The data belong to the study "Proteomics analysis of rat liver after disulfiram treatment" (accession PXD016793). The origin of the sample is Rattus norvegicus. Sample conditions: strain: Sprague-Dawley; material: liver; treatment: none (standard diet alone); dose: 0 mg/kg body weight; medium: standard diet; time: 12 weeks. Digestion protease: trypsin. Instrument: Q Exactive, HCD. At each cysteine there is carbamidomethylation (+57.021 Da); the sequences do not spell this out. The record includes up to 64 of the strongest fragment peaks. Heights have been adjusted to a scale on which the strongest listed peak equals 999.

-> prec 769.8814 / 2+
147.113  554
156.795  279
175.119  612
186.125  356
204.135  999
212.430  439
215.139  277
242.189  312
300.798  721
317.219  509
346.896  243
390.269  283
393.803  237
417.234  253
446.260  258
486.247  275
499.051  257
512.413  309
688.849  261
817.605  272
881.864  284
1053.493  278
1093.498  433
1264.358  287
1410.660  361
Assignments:
y(1): 147.113
y(2)-H2O: 186.125
y(2): 204.135
b(2): 242.189
y(3): 317.219
y(4): 446.260
y(9): 1053.493
b(9): 1093.498
y(12): 1410.660
Call: KLEN(+0.98)CNYAVELGK - low, 45%; KIEN(+0.98)CNYAVELGK - low, 45%
I/L variants: identical fragment masses.
Measured neutral mass: 1537.748 Da